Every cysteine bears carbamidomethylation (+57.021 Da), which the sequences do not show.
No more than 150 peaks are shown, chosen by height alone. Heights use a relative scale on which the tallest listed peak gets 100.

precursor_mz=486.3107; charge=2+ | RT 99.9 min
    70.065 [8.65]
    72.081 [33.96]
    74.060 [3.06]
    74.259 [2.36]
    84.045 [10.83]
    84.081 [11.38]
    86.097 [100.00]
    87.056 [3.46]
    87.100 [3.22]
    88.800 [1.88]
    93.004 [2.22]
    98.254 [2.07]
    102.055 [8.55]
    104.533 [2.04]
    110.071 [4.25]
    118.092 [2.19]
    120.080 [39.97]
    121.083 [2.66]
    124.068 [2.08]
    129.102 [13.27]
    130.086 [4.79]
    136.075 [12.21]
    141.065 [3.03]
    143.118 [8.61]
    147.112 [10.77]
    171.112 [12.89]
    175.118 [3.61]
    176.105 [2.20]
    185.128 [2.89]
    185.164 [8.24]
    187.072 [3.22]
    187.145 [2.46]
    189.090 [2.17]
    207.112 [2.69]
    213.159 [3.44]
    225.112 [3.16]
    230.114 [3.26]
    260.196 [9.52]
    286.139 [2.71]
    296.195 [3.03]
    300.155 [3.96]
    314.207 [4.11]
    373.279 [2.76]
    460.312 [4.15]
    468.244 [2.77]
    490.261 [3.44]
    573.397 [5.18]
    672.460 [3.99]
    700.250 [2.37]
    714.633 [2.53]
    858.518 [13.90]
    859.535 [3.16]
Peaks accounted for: 86.097 (Imm-L/I), 72.081 (Imm-V), 858.518 (y8), 129.102 (y1-H2O), 171.112 (b2), 84.081 (Imm-K-NH3), 84.045 (Imm-E-H2O), 147.112 (y1), 260.196 (y2), 143.118 (a2), 102.055 (Imm-E), 185.164 (int(VL-CO)), 573.397 (y5), 130.086 (y1-NH3), 460.312 (y4), 314.207 (int(LSI)), 672.460 (y6), 300.155 (b3), 213.159 (int(VL)), 87.100 (Imm-L/I isotope), 187.072 (int(GE)), 296.195 (int(LSI-H2O)), 373.279 (y3), 286.139 (int(GEV))
Interpretation: LGEVLSILK (very strong)
Modified residues: none
Molecular formula: C45H82N10O13
Precursor mass error: +0.6 ppm
Explained intensity: 69%
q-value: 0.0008
Protein match: ARHGAP29_45 (MEDL_67309, A0A8S3VDJ3)
Residues: 105-113
Measured neutral mass: 970.607 Da
Residues whose order the peaks leave open: none

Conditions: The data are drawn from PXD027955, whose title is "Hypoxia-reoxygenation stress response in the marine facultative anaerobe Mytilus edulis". The origin of the sample is Mytilus edulis. Recorded for this sample: material: digestive gland mitochondria; extract: phosphoprotein enrichment; treatment: normoxic control. The sample was digested using trypsin. Measured on Q Exactive.